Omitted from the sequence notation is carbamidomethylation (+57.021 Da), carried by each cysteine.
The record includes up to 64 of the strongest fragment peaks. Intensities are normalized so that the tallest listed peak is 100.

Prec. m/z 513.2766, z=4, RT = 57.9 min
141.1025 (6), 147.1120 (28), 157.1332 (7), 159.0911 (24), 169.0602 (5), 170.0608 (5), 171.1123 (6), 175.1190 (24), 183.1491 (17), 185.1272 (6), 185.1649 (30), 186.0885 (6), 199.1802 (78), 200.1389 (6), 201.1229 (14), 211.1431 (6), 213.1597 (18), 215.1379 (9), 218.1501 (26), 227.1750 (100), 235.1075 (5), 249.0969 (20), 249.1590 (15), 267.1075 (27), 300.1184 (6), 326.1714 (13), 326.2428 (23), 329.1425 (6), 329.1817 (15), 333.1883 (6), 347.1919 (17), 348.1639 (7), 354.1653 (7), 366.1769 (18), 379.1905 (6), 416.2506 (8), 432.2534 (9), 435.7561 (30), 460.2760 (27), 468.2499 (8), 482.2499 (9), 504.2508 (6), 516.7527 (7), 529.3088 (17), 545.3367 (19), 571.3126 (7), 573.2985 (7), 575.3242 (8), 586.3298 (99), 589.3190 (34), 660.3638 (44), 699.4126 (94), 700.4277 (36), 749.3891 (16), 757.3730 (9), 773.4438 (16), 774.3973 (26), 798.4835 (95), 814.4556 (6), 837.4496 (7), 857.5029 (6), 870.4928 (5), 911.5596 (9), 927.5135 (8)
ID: EHVAKPSDVLSIGQEIEAK
Estimated probability: 90%
Competing matches: none
Modifications: none
Precursor mass error: +1.5 ppm
Share of listed intensity explained: 25%
Cleavages seen: 10 of 18
Order not fixed by the main ion series: E1-H2, A4-S7, D8-V9, L10-I12, G13-Q14
Annotated peaks: 589.3190 = y5, 147.1120 = y1, 267.1075 = b2, 460.2760 = y4, 218.1501 = y2, 774.3973 = y7, 249.0969 = b2-H2O, 366.1769 = b3, 347.1919 = y3, 749.3891 = b7, 329.1817 = y3-H2O, 201.1229 = y2-NH3, 482.2499 = b9^2, 757.3730 = y7-NH3, 571.3126 = y5-H2O, 573.2985 = b11-H2O^2, 348.1639 = b3-H2O, 200.1389 = y2-H2O, 379.1905 = y7-NH3^2, 300.1184 = internal PSD

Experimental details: Enzyme: trypsin. For these measurements the instrument was Q Exactive HF.